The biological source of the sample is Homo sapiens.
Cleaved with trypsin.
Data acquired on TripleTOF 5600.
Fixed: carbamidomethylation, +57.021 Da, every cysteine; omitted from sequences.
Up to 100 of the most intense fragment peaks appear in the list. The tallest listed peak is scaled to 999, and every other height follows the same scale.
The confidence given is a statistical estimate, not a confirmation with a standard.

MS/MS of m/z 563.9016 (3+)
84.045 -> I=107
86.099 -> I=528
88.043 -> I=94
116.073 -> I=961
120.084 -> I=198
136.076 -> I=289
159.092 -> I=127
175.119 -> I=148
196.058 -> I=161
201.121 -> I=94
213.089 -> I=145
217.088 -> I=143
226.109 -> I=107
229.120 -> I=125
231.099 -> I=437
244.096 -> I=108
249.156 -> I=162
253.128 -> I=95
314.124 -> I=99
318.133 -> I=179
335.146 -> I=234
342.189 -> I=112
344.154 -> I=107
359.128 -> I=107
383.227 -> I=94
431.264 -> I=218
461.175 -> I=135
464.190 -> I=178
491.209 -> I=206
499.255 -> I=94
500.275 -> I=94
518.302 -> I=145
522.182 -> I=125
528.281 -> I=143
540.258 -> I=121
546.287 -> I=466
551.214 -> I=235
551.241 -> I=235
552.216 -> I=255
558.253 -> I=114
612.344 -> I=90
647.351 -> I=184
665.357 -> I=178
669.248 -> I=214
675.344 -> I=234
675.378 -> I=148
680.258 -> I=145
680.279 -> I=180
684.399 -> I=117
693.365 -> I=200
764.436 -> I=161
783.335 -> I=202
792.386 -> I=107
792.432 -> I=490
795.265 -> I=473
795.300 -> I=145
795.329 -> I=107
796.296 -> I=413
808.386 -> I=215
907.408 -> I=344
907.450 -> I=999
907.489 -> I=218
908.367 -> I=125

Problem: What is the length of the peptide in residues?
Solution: Number of residues: 13.

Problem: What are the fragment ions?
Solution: y1 at 175.119; y2 at 335.146; y3 at 464.190; y4 at 551.214; y5 at 680.258; y6 at 795.300; y7 at 908.367; b4 at 522.182; b5 at 669.248; imm(E-H2O) at 84.045; imm(L/I) at 86.099; imm(Y) at 136.076

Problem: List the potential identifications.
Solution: YQDDFLLDESECR
Certainty: near certain, 99%

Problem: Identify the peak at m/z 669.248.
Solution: The peak at m/z 669.248 is b5: the first 5 residues (YQDDF), charge 1+.

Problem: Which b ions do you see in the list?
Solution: b4 and b5.

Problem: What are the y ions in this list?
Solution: y1, y2, y3, y4, y5, y6 and y7.

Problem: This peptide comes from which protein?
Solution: Serine/threonine-protein kinase DCLK1 (DCLK1, O15075), residues 265 to 277.